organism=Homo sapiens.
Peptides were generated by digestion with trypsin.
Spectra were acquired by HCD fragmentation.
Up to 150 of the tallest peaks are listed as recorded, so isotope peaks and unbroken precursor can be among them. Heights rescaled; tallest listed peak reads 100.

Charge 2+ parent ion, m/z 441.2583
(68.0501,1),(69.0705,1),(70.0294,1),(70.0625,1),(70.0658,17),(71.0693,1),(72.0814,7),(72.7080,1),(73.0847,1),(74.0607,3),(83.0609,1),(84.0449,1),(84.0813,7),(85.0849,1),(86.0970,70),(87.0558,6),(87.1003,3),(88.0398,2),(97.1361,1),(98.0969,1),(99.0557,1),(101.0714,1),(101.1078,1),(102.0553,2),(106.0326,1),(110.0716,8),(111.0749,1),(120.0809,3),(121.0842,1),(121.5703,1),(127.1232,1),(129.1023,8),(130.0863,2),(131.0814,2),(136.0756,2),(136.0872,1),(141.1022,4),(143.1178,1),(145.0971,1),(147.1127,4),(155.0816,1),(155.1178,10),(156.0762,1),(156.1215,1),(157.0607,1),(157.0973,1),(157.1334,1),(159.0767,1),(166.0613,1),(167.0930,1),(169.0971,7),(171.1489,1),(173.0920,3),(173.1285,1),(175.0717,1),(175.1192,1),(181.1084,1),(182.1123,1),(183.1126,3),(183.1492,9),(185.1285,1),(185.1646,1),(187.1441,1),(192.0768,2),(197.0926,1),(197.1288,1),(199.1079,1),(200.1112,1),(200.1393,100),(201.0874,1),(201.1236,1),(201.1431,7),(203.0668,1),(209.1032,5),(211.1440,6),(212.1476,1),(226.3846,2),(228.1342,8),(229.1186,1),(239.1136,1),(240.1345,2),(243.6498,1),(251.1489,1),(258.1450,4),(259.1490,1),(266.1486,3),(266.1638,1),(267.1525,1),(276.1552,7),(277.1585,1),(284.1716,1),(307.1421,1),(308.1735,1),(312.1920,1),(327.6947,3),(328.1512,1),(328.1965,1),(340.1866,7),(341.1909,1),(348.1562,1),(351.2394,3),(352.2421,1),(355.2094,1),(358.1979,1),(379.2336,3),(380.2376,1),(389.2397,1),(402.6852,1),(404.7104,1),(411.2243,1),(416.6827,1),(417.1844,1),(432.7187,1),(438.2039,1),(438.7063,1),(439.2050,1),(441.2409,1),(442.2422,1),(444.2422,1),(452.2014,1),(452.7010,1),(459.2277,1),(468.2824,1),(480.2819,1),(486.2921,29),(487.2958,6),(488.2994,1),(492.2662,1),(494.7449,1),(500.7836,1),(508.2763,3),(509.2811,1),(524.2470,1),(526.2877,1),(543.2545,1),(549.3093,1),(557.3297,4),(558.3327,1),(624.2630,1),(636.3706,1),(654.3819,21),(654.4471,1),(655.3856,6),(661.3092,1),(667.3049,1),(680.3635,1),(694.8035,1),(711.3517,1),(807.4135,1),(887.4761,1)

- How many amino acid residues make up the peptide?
  Length: 8 residues.

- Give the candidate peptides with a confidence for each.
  {"NIPLAPEK": "85%"}

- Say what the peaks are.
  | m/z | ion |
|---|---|
| 70.0658 | immonium P |
| 71.0693 | immonium P isotope |
| 84.0449 | immonium E-H2O |
| 84.0813 | immonium K-NH3 |
| 85.0849 | immonium K-NH3 isotope |
| 86.0970 | immonium L/I |
| 87.0558 | a_1+ |
| 87.1003 | immonium L/I isotope |
| 101.1078 | immonium K |
| 102.0553 | immonium E |
| 129.1023 | y_1-H2O+ |
| 130.0863 | y_1-NH3+ |
| 141.1022 | internal AP-CO |
| 147.1127 | y_1+ |
| 157.1334 | internal LA-CO |
| 169.0971 | internal AP |
| 183.1492 | internal IP-CO |
| 185.1285 | internal LA |
| 200.1393 | a_2+ |
| 201.1431 | a_2+ isotope |
| 211.1440 | internal IP |
| 212.1476 | internal IP isotope |
| 228.1342 | b_2+ |
| 258.1450 | y_2-H2O+ |
| 259.1490 | y_2-H2O+ isotope |
| 276.1552 | y_2+ |
| 277.1585 | y_2+ isotope |
| 327.6947 | y_6++ |
| 328.1965 | y_6++ isotope |
| 379.2336 | internal PLAP |
| 380.2376 | internal PLAP isotope |
| 411.2243 | internal LAPE |
| 444.2422 | y_4+ |
| 508.2763 | internal PLAPE |
| 509.2811 | internal PLAPE isotope |
| 557.3297 | y_5+ |
| 558.3327 | y_5+ isotope |
| 636.3706 | y_6-H2O+ |
| 654.3819 | y_6+ |
| 655.3856 | y_6+ isotope |